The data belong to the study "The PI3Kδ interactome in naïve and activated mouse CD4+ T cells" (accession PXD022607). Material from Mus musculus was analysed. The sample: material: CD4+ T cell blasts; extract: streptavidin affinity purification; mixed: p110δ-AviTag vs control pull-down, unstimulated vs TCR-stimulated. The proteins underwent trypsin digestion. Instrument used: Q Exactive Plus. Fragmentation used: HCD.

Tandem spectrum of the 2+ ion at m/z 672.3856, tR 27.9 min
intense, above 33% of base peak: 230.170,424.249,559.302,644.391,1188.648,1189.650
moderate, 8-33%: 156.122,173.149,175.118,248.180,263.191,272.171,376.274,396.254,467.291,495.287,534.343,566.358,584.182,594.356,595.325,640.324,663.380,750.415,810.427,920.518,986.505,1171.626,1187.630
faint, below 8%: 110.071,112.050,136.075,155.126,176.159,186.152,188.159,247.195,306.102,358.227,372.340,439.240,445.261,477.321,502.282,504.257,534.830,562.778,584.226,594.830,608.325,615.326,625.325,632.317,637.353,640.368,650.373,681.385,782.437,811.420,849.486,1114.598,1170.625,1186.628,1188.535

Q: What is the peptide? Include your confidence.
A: [TMT6plex]-H[Carbamidomethyl]AVSEGTK[TMT6plex]
Certainty: 90%

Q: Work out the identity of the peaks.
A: H immonium 110.071, whole tag 230.170, y1 376.274, a1 396.254, b1 424.249, a2 467.291, y2 477.321, b2 495.287, y3 534.343, a3 566.358, b3 594.356, y4 663.380, b4 681.385, y5 750.415, a5 782.437, b5 810.427, y6 849.486, y7 920.518

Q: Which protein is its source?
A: H2B.U histone 2 (H2bu2, Q9D2U9), residues 110 to 117; the same sequence is also encoded elsewhere (other genes: 14).